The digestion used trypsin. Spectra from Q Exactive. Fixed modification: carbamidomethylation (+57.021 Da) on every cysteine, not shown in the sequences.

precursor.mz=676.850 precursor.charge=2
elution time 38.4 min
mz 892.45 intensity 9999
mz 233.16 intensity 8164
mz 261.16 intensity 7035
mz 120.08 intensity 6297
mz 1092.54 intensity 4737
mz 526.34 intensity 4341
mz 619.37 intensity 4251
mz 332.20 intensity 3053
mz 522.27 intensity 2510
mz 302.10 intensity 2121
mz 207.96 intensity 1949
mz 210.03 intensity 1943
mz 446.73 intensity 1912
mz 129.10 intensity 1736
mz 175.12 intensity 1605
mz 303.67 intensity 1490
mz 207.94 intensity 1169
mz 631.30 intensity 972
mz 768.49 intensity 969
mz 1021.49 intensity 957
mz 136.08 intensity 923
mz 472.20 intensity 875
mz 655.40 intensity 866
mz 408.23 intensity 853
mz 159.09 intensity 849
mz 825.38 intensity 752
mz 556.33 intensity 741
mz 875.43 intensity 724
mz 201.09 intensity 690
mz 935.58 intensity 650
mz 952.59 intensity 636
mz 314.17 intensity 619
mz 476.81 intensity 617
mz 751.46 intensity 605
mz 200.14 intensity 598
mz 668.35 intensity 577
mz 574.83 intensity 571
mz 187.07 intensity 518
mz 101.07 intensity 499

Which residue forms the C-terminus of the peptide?
K, lysine.

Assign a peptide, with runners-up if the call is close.
FLAEPSSVNFGGK
Assignment confidence: 99%

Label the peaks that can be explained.
408.23 y4; 522.27 y5; 892.45 y9; 446.73 y9(2+); 1021.49 y10; 261.16 b2; 332.20 b3; 1092.54 b10; 129.10 y1-H2O; 875.43 y9-NH3; 233.16 a2; 201.09 int AE; 120.08 imm(F)
Apparently also in the isolation window: DADVALLVGARPR (2+), giving 175.12 y1; 187.07 b2; 302.10 b3; 472.20 b5; 556.33 y5; 655.40 y6; 768.49 y7